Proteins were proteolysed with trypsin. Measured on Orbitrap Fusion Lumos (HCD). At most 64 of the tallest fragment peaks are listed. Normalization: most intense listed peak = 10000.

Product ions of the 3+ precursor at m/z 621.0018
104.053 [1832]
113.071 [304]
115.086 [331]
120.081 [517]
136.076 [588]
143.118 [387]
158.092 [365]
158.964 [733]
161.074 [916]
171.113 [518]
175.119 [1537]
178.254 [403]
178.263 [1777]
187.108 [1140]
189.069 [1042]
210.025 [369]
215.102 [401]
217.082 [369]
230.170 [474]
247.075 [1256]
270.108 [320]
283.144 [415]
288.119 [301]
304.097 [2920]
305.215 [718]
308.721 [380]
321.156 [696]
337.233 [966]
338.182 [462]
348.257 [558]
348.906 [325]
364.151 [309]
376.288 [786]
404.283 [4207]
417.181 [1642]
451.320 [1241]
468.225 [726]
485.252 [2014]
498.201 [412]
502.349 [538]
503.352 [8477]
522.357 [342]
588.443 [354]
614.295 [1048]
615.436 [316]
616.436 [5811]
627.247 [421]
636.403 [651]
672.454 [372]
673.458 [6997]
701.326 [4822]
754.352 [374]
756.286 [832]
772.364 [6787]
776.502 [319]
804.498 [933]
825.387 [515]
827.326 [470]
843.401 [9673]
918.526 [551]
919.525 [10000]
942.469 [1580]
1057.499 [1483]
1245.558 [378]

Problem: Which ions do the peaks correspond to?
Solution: [(175.119, "y1 +R"), (338.182, "y2 +Y"), (485.252, "y3 +F"), (614.295, "y4 +E"), (701.326, "y5 +S"), (772.364, "y6 +A"), (843.401, "y7 +A"), (942.469, "y8 +V"), (1057.499, "y9 +D"), (1245.558, "y11 +GM"), (404.283, "b1 +(tmtpro)-V"), (503.352, "b2 +V"), (616.436, "b3 +I"), (673.458, "b4 +G"), (804.498, "b5 +M"), (919.525, "b6 +D"), (158.092, "y1-NH3"), (321.156, "y2-NH3"), (468.225, "y3-NH3"), (754.352, "y6-H2O"), (825.387, "y7-H2O"), (376.288, "a1"), (588.443, "a3"), (776.502, "a5"), (143.118, "int(IG-CO)"), (161.074, "int(GM-CO)"), (171.113, "int(IG)"), (187.108, "int(DV-CO)"), (189.069, "int(GM)"), (215.102, "int(DV)"), (217.082, "int(SE)"), (247.075, "int(MD)"), (270.108, "int(ASE-H2O)"), (288.119, "int(ASE)"), (304.097, "int(GMD)"), (364.151, "int(SEF)"), (417.181, "int(IGMD)"), (104.053, "immonium M"), (120.081, "immonium F"), (136.076, "immonium Y"), (305.215, "whole tag")]

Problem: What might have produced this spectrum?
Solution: (tmtpro)-VVIGMDVAASEFYR
Est. probability: 0.99
Alternative assignments: n/a

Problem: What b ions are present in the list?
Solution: b1, b2, b3, b4, b5 and b6.